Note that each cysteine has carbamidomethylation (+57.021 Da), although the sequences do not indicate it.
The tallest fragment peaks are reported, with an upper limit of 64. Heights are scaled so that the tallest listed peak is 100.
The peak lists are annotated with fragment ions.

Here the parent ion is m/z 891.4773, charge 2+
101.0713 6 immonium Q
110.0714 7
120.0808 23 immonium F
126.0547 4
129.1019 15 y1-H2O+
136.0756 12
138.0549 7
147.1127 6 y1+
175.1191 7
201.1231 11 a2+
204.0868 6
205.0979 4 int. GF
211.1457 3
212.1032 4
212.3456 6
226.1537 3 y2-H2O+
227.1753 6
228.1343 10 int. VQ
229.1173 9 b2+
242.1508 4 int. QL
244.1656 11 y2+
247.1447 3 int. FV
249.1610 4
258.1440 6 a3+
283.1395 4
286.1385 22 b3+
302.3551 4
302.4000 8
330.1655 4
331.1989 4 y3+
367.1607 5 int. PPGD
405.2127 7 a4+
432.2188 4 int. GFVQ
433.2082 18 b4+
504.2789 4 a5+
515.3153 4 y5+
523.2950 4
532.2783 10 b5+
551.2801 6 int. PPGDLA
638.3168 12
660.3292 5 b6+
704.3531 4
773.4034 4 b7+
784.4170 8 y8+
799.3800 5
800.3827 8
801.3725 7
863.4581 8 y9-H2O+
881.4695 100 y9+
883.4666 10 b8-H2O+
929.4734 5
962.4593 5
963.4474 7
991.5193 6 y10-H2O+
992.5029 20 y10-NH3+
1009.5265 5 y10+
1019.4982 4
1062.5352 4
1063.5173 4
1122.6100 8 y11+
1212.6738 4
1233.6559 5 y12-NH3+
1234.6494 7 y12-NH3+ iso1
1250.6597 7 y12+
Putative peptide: DLGFVQLQPPGDLASPK (confident)
Molecular formula: C81H128N20O25 | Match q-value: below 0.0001 | Source protein: Erythrocyte membrane protein band 4.1 like 1 (Epb41l1, E9PV14) | Measured neutral mass: 1780.940 Da

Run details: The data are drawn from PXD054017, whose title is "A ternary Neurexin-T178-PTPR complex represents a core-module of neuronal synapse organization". Organisms in this study: Mus musculus and Rattus norvegicus. Conditions of this sample: material: brain membrane fraction; treatment: none (input membranes); method: Q Exactive HF-X, HCD top25. Proteolysis: trypsin. Frag. method: HCD.